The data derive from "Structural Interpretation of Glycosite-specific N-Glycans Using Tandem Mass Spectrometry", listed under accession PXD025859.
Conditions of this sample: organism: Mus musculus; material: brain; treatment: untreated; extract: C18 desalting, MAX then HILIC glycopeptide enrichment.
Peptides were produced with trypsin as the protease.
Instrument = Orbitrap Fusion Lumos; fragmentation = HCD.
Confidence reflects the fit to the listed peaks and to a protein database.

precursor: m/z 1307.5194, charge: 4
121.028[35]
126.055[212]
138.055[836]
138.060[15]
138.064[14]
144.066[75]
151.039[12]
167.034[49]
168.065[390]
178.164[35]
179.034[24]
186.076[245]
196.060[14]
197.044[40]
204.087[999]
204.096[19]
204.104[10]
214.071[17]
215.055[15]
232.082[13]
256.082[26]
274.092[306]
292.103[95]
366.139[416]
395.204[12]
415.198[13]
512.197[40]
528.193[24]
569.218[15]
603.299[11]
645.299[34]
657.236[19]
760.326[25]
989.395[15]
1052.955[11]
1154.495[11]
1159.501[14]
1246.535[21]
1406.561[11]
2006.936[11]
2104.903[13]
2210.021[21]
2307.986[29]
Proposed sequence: LDWLGN[Glycan:HexNAc7Hex6Fuc1NeuAc2]C[Carbamidomethyl]SGLNDDSYGYR
Confidence: 0.90
Other candidates: none close
PTMs: an N-glycan of composition HexNAc7Hex6Fuc1NeuAc2 on N6 and carbamidomethylation on C7
Share of listed intensity explained: 86%
Bonds covered: 8 of 17
From protein: Sodium/potassium-transporting ATPase subunit beta-1 (Atp1b1, P14094)
Protein positions: 153-170
Taxon: Mus musculus
Neutral mass: 5226.048 Da
Residues the ladder does not order: L1-W3, L4-N6, G9-L10, N11-D12, S14-Y15, G16-R18
Ion assignments: HexNAc fragment oxonium = 138.055 | HexNAc fragment oxonium = 144.066 | HexNAc-2H2O oxonium = 168.065 | HexNAc-H2O oxonium = 186.076 | HexNAc oxonium = 204.087 | NeuAc-H2O oxonium = 274.092 | NeuAc oxonium = 292.103 | HexHexNAc oxonium = 366.139 | y3 = 395.204 | b3 = 415.198 | HexHexNAcFuc oxonium = 512.197 | Hex2HexNAc oxonium = 528.193 | y5 = 645.299 | HexHexNAcNeuAc oxonium = 657.236 | y6 = 760.326 | y8 = 989.395 | Y0 2+ = 1052.955 | Y1 2+ = 1154.495 | y10 = 1159.501 | y11 = 1246.535 | y12 = 1406.561 | Y0 = 2104.903 | Y1 = 2307.986